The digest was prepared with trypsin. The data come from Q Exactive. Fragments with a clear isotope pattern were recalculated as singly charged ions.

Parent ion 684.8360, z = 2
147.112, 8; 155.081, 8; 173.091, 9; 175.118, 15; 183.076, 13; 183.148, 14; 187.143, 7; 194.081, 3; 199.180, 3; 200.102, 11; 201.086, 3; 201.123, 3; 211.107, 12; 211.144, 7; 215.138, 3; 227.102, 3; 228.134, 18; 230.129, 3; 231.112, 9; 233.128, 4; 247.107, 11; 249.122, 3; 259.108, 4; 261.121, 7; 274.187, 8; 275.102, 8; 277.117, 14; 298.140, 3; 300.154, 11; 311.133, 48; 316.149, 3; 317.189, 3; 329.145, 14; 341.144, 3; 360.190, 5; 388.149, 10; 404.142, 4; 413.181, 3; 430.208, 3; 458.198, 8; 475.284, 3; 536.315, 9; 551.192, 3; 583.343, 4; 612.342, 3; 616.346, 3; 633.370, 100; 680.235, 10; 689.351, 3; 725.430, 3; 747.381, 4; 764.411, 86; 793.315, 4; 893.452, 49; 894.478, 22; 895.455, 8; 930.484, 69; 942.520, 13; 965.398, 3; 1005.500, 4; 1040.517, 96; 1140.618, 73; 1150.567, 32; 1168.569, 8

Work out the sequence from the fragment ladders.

The precursor ion (m/z 684.8360, charge 2+) has a neutral mass of 1367.657 Da.

Series: y; read from: C-terminus; start: water plus a proton (19.018):
y1 175.118: +156.100 = R
y2 274.187: +99.069 = V
y4 536.315: +262.128 = a gap (could be V + Y, in either order)
y5 633.370: +97.055 = P
y6 764.411: +131.041 = M
y7 893.452: +129.041 = E
y8 1040.517: +147.065 = F
y9 1168.569: +128.052 = Q
End of the y ladder to MH+: 200.10 = a gap (could be A + E, in either order)

From a start of one proton (1.007), the b ions read from the N-terminal end:
b2 201.086: +200.079 = a gap (could be A + E, or C + P, in either order)
b3 329.145: +128.059 = Q

Result: {200.079}QFEMP{262.128}VR, incomplete where a mass is shown.

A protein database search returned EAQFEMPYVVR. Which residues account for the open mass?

200.079 Da is EA, whose residues add up to 200.080.
262.128 Da is YV, whose residues add up to 262.132.
The peptide's calculated mass is 1367.654 Da.

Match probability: 99%
Identified fragments: y1 (175.12); y2 (274.19); y4 (536.32); y5 (633.37); y5^2 (317.19); y6 (764.41); y7 (893.45); y8 (1040.52); y9 (1168.57); b2 (201.09); b3 (329.15); y5-17 (616.35); y6-17 (747.38); y9-18 (1150.57); b2-18 (183.08); b3-18 (311.13); b4-18 (458.20); a2 (173.09); internal-AQ (200.10); internal-PY-28 (233.13); internal-FE-28 (249.12); internal-FE-18 (259.11); internal-PY (261.12); internal-FE (277.12); internal-PYV (360.19)